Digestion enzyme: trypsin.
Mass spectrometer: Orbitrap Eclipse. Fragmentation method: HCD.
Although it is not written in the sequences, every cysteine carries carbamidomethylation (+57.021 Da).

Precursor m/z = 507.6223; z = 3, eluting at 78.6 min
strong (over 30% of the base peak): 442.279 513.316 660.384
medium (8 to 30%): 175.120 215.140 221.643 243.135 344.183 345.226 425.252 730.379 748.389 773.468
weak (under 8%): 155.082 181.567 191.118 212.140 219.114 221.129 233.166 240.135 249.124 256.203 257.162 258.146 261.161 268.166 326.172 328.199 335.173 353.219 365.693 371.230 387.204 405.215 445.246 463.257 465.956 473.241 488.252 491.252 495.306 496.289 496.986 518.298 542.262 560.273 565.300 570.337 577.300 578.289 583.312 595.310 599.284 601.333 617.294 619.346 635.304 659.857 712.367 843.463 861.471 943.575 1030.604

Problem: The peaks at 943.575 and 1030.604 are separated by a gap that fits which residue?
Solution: They sit 87.029 apart, and that matches serine (S) (residue mass 87.032).

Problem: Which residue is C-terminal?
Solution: R = arginine.

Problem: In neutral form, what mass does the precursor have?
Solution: 1519.845 Da, found by subtracting 1.00728 from the m/z and multiplying the difference by 3.

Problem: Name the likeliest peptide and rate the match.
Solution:
#1 LETFSK[+42.0106]IFAPGLR [very high, 99%]

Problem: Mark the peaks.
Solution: 155.08 int PG; 175.12 y1; 191.12 int FA-CO; 215.14 a2; 219.11 int FA; 221.13 int TF-CO; 221.64 y4^2; 233.17 int IF-CO; 240.14 int SK[+42.0106]-H2O; 243.14 b2; 249.12 int TF; 257.16 y5^2; 258.15 int SK[+42.0106]; 261.16 int IF; 268.17 int PGL; 326.17 b3-H2O; 328.20 y3-NH3; 344.18 b3; 345.23 y3; 353.22 int SK[+42.0106]I-H2O; 365.69 b6-H2O^2; 371.23 int SK[+42.0106]I; 387.20 int FSK[+42.0106]-H2O; 405.22 int FSK[+42.0106]; 425.25 y4-NH3; 442.28 y4; 463.26 a4; 473.24 b4-H2O; 491.25 b4; 496.29 y5-NH3; 513.32 y5; 518.30 int FSK[+42.0106]I; 560.27 b5-H2O; 578.29 b5; 660.38 y6; 730.38 b6-H2O; 748.39 b6; 773.47 y7; 843.46 b7-H2O; 861.47 b7; 943.58 y8; 1030.60 y9

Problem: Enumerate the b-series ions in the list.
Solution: b2, b3, b4, b5, b6 and b7.

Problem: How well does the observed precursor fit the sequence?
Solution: The expected m/z is 507.6206, making the error +3.4 ppm.

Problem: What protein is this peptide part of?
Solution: Aromatic amino acid aminotransferase 2 (ARO9, P38840), residues 312 to 324.

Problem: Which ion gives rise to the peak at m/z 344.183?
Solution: The ion observed at m/z 344.183 is b3. It represents the first 3 residues (LET), charge 1+.